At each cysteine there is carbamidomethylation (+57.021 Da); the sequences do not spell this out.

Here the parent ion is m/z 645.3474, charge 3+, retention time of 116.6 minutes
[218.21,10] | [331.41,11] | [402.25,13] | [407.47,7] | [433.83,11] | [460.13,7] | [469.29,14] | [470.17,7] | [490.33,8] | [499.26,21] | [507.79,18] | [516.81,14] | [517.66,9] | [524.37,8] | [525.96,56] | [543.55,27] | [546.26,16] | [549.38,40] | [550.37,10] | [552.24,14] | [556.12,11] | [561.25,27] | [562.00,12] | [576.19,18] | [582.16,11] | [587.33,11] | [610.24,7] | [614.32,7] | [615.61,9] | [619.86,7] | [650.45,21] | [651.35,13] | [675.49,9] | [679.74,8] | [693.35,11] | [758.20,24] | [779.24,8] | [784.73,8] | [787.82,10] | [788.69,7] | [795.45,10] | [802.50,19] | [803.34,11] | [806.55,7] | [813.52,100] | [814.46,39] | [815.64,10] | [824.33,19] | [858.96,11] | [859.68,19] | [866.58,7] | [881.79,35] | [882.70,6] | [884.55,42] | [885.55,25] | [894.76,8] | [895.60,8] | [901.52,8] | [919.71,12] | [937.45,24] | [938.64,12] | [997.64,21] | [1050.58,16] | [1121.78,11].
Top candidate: ATSTYTQALLAYTFALAK - 99%
Elemental formula: C90H140N20O27
Monoisotopic mass: 1933.0197 Da
Precursor mass error: +0.4 ppm
Share of listed intensity explained: 65%
Cleavages seen: 13 of 17
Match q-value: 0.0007
Source protein: Alpha-2-macroglobulin like 1 (A2ML1, A0A8V0ZQ48)
Protein positions: 706-723
Taxon: Gallus gallus
Order not shown by the fragments: A1-T2, S3-T4, T6-A8
Peaks accounted for:
* 813.52 = y7
* 525.96 = b10^2+
* 884.55 = y8
* 549.38 = y5
* 814.46 = y7 isotope
* 881.79 = y16^2+
* 561.25 = b11^2+
* 885.55 = y8 isotope
* 937.45 = b9
* 499.26 = y9^2+
* 997.64 = y9
* 650.45 = y6
* 824.33 = b8
* 802.50 = b15^2+
* 1050.58 = b10
* 516.81 = b10-H2O^2+
* 469.29 = b9^2+
* 402.25 = y4
* 938.64 = b9 isotope
* 858.96 = b16^2+
* 693.35 = b13^2+
* 331.41 = y3
* 556.12 = y10^2+
* 795.45 = y7-H2O
* 218.21 = y2
* 550.37 = y5 isotope
* 787.82 = y14^2+
* 894.76 = b17^2+
* 490.33 = y9-H2O^2+
* 524.37 = b5
* 866.58 = y8-H2O
* 407.47 = y7^2+

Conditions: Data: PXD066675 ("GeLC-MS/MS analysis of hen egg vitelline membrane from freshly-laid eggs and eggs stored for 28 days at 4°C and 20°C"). The biological material was derived from Gallus gallus. Sample details: strain: Lohmann Tradition laying hens; material: egg vitelline membrane; time: 28 days storage; treatment: storage at 4 °C. enzyme=trypsin. Mass spectrometer: LTQ Orbitrap Velos. The fragment scans are low resolution (about ±0.5 m/z).